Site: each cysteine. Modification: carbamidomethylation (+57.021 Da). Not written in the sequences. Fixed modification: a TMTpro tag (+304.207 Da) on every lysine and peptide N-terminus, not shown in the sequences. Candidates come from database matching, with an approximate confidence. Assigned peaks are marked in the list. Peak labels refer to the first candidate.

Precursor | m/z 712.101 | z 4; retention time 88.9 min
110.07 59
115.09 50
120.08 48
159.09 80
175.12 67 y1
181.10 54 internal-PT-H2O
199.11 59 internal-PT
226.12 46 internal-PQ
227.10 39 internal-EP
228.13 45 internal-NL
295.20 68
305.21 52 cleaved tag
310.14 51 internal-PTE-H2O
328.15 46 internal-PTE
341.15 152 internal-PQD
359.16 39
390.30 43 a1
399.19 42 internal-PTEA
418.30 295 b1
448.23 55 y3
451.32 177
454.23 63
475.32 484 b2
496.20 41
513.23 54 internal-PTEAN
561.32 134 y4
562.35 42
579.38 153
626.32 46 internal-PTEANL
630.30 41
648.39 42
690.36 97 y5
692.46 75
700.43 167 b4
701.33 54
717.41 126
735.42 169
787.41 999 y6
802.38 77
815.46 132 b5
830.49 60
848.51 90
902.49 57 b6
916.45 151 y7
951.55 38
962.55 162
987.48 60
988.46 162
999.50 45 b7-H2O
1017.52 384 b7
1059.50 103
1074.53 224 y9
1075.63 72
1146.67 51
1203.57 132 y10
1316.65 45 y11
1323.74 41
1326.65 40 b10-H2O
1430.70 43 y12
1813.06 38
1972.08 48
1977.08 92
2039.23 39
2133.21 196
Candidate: LGPQDSDPTEANLESAEPELCIR
P(correct): 99%
Formula: C113[13C]7H194N30[15N]2O45S | Intensity explained: 62% | Bonds covered: 16 of 22 | Order taken from the database: P3-Q4, P8-A11, S15-A16, C21-I22

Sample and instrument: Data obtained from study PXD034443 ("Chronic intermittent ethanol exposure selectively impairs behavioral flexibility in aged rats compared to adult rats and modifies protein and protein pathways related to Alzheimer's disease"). The sample comes from Rattus norvegicus. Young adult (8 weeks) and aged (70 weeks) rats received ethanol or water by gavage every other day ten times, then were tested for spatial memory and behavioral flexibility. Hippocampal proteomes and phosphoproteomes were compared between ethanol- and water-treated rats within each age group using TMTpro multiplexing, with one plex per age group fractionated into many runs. Recorded for this sample: material: hippocampus; time: young adult (8 weeks old at start); tmt mix: ethanol gavage and water gavage rats; fraction: 9. Digestion enzyme: trypsin. Which instrument? Q Exactive HF.